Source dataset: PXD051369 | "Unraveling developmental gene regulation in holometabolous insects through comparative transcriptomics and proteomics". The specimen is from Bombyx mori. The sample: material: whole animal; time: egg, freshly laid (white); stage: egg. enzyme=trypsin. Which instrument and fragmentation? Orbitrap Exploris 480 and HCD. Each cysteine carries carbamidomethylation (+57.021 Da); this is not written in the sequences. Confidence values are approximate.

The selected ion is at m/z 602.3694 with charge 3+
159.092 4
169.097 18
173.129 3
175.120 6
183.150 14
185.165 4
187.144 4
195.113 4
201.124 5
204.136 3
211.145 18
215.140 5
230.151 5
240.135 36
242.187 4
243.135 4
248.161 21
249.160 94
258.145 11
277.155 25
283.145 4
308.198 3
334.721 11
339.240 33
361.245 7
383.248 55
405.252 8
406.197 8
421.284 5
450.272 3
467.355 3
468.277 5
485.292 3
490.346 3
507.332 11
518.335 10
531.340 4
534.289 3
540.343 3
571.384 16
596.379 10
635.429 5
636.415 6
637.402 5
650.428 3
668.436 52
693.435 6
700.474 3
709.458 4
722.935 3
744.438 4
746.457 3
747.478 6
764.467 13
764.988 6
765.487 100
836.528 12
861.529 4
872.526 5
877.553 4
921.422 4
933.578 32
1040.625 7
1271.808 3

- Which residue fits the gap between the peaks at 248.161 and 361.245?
  The residue matching the gap of 113.084 is leucine or isoleucine (L/I), residue mass 113.084.

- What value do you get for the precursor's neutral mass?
  M = (m/z − 1.00728) × 3 = 1804.086 Da.

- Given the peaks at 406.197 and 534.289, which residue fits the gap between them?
  For a gap of 128.092, the match is lysine (K), with residue mass 128.095.

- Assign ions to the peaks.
  248.161 y2
361.245 y3
571.384 y5
668.436 y6
334.721 y6^2
765.487 y7
383.248 y7^2
836.528 y8
933.578 y9
531.340 y10^2
1271.808 y12
636.415 y12^2
277.155 b2
406.197 b3
534.289 b4
744.438 b6
872.526 b7
485.292 b8^2
1040.625 b9
722.935 b13^2
230.151 y2-H2O
650.428 y6-H2O
747.478 y7-H2O
249.160 a2
169.097 internal PA
183.150 internal PL-CO
187.144 internal IT-CO
195.113 internal PP
211.145 internal PL
215.140 internal IT
240.135 internal EK-H2O
242.187 internal LK
243.135 internal IE
258.145 internal EK
308.198 internal PPI
339.240 internal KPL
405.252 internal PPPI
421.284 internal PPII
507.332 internal PLKPA
518.335 internal PPPII

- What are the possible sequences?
  YIEKPLKPAPPPIITK
Confidence: 99%

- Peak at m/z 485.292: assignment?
  The m/z 485.292 peak is b8^2, meaning the first 8 residues (YIEKPLKP), charge 2+.

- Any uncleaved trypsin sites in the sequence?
  No missed cleavages.